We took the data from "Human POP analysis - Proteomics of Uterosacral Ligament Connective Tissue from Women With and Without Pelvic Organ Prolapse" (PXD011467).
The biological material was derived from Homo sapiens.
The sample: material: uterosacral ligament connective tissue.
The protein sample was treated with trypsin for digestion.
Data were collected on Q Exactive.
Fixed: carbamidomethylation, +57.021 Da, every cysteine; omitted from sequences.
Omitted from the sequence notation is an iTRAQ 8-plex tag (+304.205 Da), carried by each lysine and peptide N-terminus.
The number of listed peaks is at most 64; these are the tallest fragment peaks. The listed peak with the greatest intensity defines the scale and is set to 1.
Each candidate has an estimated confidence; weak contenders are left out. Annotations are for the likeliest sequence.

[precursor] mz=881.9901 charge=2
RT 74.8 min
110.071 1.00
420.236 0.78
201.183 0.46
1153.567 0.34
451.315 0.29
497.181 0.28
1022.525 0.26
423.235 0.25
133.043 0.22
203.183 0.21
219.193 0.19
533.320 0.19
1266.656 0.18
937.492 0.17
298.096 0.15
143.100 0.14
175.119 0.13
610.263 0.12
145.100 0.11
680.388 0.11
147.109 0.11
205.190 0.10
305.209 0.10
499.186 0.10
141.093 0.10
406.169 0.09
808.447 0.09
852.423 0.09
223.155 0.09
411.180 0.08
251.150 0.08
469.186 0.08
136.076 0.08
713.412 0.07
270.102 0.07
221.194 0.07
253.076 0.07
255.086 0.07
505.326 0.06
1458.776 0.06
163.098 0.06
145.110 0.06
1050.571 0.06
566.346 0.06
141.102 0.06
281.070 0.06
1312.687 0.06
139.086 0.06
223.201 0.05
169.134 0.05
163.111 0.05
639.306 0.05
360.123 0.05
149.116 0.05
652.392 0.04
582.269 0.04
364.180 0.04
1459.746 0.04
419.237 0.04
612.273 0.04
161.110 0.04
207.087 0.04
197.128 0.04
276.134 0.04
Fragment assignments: 451.315 y1 +K, 566.346 y2 +D, 713.412 y3 +F, 420.236 b1 +D, 533.320 b2 +I, 680.388 b3 +F, 808.447 b4 +Q, 937.492 b5 +E, 1050.571 b6 +I, 1312.687 b8 +FD, 505.326 a2, 652.392 a3, 305.209 whole tag
Call: DIFQEIFDK (99%)
PTMs: only the fixed ones
Precursor error: -6.0 ppm
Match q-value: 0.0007
Source protein: Isocitrate dehydrogenase [NADP], mitochondrial (IDH2, P48735)
Location: 264-272
Measured neutral mass: 1761.966 Da